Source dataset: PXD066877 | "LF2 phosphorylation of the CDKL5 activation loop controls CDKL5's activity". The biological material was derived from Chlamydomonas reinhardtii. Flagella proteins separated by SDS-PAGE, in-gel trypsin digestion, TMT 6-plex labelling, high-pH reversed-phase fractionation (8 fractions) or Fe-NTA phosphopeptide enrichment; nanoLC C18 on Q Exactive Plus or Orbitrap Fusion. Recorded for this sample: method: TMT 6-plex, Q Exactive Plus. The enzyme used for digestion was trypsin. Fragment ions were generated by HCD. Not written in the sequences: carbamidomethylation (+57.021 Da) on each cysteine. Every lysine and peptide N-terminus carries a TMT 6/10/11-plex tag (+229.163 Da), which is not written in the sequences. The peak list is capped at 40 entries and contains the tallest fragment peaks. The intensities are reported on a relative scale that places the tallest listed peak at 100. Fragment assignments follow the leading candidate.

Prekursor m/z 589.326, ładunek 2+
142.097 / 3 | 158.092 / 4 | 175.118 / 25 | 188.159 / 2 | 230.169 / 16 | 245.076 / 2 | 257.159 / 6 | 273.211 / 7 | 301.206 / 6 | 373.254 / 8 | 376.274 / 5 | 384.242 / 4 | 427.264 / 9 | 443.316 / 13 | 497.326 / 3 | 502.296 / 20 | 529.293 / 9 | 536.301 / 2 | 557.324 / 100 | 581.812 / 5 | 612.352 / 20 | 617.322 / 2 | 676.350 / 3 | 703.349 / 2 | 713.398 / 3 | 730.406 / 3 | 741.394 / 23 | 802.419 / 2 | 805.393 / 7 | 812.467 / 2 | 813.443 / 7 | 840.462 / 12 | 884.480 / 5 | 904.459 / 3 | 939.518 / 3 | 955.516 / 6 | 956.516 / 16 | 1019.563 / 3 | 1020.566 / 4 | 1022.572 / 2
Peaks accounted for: 557.324 [precursor-CH4SO^2] | 175.118 [y1] | 741.394 [b5-CH4SO] | 502.296 [y4] | 612.352 [b4-CH4SO] | 230.169 [tag ion] | 840.462 [b6-CH4SO] | 373.254 [y3] | 805.393 [b5] | 813.443 [y7-CH4SO] | 273.211 [a1] | 301.206 [b1] | 257.159 [y2-NH3] | 158.092 [y1-NH3] | 384.242 [b2-CH4SO] | 730.406 [y6] | 676.350 [b4] | 904.459 [b6] | 497.326 [b3-CH4SO] | 617.322 [y5]
Peptide: AM[Oxidation]IDEVVR
Assignment confidence: secure
Next best: none found
Modifications: oxidation on M2
Formula: C47[13C]4H89N12[15N]O16S
Theoretical neutral mass: 1176.6375 Da
Matched intensity: 74%
Protein match: Meiosis-specific nuclear structural protein 1 (CHLRE_17g737100v5, A0A2K3CRG7)
Location: 225-232
Observed mass: 1176.637 Da
Order not fixed by the main ion series: none